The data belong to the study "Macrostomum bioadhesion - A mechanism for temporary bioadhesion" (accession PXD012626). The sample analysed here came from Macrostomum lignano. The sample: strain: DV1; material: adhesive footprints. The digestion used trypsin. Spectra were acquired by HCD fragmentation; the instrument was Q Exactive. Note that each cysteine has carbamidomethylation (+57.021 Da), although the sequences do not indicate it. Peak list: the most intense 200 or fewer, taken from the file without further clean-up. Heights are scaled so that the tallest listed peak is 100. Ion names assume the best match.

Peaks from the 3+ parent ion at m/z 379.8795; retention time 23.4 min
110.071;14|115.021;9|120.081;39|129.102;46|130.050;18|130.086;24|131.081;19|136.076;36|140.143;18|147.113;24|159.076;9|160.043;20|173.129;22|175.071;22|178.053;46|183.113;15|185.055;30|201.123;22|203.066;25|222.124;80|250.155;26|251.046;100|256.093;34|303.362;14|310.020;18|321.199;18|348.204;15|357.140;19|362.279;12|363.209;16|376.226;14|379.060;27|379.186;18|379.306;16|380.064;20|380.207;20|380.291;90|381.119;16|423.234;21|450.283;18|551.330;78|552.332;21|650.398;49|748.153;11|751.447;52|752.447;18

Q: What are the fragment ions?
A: 120.081 is imm. F; 129.102 is y1-18; 130.086 is y1-17; 147.113 is y1; 201.123 is a2; 376.226 is y6(2+); 450.283 is y3; 551.330 is y4; 552.332 is y4 iso1; 650.398 is y5; 751.447 is y6; 752.447 is y6 iso1

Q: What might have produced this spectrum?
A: IDSATVTFRK
Confidence: very strong, 99%
Next best: none

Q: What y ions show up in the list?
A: y1, y3, y4, y5 and y6.

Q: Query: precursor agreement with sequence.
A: From the calculated m/z, 379.8803, an error of -2.0 ppm follows.

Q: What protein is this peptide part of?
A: VWFD domain-containing protein (A0A1I8IQU4), residues 1553 to 1562 (shared; other genes: 2).